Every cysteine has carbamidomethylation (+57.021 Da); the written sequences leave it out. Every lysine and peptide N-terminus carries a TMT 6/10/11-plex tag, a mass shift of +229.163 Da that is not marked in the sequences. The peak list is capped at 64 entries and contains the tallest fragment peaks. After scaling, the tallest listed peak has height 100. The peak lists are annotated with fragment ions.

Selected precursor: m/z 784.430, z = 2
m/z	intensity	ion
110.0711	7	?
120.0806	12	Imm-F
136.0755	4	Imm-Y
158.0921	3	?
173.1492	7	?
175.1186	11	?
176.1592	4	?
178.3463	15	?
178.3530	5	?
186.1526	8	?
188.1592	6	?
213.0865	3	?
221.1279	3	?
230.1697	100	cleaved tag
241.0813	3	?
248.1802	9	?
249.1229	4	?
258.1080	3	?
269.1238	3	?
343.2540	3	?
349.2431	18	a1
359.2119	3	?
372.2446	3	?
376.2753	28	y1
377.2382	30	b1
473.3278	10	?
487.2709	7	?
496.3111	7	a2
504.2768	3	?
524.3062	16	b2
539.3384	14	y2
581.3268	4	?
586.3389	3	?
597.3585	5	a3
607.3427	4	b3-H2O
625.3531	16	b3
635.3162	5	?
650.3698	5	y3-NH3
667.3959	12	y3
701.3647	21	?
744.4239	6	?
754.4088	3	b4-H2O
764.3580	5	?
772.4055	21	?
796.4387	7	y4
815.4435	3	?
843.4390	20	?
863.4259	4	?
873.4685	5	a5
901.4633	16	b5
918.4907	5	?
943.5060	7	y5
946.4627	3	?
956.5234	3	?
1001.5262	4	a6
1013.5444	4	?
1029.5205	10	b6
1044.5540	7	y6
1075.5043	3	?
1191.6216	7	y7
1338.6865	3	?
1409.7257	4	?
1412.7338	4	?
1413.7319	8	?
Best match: FFTFEQYK
Est. probability: 99%
Modified residues: only the fixed ones; Cleavages seen: 7 of 7; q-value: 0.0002; Source protein: Mitochondrial 2-oxodicarboxylate carrier (SLC25A21, Q9BQT8); Species: Homo sapiens; Precursor neutral mass: 1566.845 Da; Stretches of unproven order: none

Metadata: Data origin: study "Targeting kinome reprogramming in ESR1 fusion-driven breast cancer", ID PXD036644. Species listed for the study: Homo sapiens and Mus musculus. The digesting enzyme was trypsin. Setup: LTQ Orbitrap, HCD.